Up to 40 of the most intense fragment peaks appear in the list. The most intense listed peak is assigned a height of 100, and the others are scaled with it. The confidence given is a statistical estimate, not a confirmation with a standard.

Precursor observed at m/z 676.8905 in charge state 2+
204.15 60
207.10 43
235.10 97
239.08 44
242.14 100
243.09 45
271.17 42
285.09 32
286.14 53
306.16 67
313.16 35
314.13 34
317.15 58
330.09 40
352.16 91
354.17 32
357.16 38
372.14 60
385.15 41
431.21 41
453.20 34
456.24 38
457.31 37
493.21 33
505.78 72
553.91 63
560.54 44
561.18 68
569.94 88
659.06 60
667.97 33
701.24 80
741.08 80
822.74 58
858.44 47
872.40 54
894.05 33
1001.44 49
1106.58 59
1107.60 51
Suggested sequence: TIHTAKPGMVIGK
Confidence: 98%
Monoisotopic mass: 1351.7646 Da; Error: +1.4 ppm; Intensity explained: 23%; Protein: Small ribosomal subunit protein uS3 (rpsC, P21465); Location: 66-78; Observed mass: 1351.766 Da; Peptide ends: one end was not made by the enzyme
Peak identities:
m/z 204.15: y2
m/z 317.15: y3
m/z 352.16: b3
m/z 453.20: b4
m/z 569.94: y11++
m/z 667.97: parent-H2O++
m/z 701.24: y7
m/z 1001.44: y10

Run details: The sample originates from Bacillus subtilis subsp. subtilis NCIB 3610 = ATCC 6051 = DSM 10. Experimental condition: strain: NCIB 3610; material: pellicle biofilm cells; time: 32 h. The protease used was trypsin. MS/MS fragmentation: HCD. Fragment tolerance: 0.5 m/z.